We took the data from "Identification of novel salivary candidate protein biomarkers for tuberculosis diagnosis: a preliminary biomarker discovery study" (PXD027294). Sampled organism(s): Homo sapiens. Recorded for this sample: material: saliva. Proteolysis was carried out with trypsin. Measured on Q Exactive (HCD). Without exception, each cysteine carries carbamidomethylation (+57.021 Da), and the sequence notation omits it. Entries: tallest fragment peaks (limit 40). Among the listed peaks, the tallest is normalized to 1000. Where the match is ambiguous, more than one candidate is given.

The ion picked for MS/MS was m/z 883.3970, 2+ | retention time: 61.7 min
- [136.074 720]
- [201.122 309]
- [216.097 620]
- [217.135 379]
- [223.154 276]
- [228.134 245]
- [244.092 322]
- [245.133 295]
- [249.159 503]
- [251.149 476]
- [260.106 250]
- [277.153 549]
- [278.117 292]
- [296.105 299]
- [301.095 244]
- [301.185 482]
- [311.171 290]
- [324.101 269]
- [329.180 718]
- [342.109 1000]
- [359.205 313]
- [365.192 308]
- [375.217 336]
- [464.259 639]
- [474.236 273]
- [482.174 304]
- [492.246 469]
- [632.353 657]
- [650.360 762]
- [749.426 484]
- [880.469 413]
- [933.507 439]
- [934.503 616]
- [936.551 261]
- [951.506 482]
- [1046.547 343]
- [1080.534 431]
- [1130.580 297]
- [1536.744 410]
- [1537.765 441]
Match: HINVSVVMAEADGTCY
Match probability: 99%
Modifications: only the fixed ones
Calculated monoisotopic mass: 1764.7811 Da
Bond coverage: 9 of 15
Neutral mass: 1764.779 Da
Order taken from the database: H1-I2, S5-V6, A11-T14, C15-Y16
What each peak is:
mz,ion
342.109,y2
650.360,b6
136.074,imm Y
632.353,b6-H2O
464.259,b4
749.426,b7
951.506,b9
251.149,b2
1080.534,b10
880.469,b8
244.092,int. ADG
365.192,b3
482.174,y4-H2O
223.154,a2
324.101,y2-H2O
228.134,int. IN